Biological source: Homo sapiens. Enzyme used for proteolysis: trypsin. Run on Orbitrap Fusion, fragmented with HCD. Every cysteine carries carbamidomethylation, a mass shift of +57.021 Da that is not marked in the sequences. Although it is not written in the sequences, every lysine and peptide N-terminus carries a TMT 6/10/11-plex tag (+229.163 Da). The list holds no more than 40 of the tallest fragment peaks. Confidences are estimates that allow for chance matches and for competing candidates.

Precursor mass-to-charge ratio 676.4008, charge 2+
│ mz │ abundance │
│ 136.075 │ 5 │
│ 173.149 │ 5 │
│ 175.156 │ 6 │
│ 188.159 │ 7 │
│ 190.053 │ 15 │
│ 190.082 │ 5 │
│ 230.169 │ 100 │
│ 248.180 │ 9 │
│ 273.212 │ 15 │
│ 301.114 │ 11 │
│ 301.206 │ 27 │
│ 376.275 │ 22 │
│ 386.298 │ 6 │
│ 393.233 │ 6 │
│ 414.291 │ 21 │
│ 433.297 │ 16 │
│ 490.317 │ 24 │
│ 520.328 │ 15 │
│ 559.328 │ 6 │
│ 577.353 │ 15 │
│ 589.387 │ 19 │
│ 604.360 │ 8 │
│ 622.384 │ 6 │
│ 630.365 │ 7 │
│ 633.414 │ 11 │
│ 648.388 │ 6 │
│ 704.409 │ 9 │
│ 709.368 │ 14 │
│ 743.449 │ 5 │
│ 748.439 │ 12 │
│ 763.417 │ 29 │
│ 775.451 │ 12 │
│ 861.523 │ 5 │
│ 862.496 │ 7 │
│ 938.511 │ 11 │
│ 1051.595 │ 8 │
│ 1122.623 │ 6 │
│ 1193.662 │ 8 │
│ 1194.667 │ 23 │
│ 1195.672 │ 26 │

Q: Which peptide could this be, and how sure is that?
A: ALYADVGGK
How sure: high

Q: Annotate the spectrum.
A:
376.275  y1
433.297  y2
490.317  y3
589.387  y4
704.409  y5
775.451  y6
938.511  y7
1051.595  y8
301.206  b1
414.291  b2
577.353  b3
648.388  b4
763.417  b5
273.212  a1
386.298  a2
136.075  immonium Y
230.169  intact tag

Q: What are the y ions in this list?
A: y1, y2, y3, y4, y5, y6, y7 and y8.

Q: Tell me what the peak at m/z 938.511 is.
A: m/z 938.511 = y7; the last 7 residues (YADVGGK), charge 1+.